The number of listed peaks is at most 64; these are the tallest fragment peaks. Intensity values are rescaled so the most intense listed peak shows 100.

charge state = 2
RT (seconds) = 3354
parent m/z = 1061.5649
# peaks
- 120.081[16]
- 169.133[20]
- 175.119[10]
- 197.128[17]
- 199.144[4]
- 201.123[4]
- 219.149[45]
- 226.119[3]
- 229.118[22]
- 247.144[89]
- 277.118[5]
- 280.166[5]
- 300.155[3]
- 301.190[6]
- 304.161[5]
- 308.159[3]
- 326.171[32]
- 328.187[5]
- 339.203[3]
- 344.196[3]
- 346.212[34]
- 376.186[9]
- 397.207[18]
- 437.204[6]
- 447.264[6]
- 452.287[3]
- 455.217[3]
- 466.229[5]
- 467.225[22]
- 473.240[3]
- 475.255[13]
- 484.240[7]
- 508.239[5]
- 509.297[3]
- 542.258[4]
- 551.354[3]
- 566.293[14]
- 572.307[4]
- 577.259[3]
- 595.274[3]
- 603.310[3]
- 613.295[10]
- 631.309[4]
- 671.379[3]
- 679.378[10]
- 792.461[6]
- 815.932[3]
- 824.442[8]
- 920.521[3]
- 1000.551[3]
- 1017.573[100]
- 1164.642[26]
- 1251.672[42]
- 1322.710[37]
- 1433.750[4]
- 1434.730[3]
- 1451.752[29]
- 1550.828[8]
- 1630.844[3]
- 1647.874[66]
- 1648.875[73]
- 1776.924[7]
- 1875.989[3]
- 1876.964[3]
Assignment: FVVEPVEASFPQLLVYER
How sure: 0.99
Modified residues: none
Molecular formula: C101H152N22O28
Mass error: +0.3 ppm
Fragment matches:
mz,ion
175.119,y1 +R
304.161,y2 +E
467.225,y3 +Y
566.293,y4 +V
679.378,y5 +L
792.461,y6 +L
920.521,y7 +Q
1017.573,y8 +P
1164.642,y9 +F
1251.672,y10 +S
1322.710,y11 +A
1451.752,y12 +E
1550.828,y13 +V
1647.874,y14 +P
824.442,y14^2+
1776.924,y15 +E
1875.989,y16 +V
247.144,b2 +FV
346.212,b3 +V
475.255,b4 +E
572.307,b5 +P
671.379,b6 +V
1000.551,y8-NH3
1433.750,y12-H2O
1434.730,y12-NH3
1630.844,y14-NH3
815.932,y14-NH3^2+
219.149,a2
169.133,int(PV-CO)
197.128,int(PV)
199.144,int(VV)
201.123,int(VE-CO)
226.119,int(PQ)
229.118,int(VE)
300.155,int(VEA)
308.159,int(VEP-H2O)
326.171,int(VEP)
328.187,int(VVE)
339.203,int(PQL)
397.207,int(PVEA)
452.287,int(PQLL)
455.217,int(EPVE)
484.240,int(PVEAS)
551.354,int(PQLLV)
631.309,int(PVEASF)
120.081,F immonium
1648.875,y14 13C

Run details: Sample details: run type: standard. Fragmentation type: HCD. These are synthetic peptides, not a digest.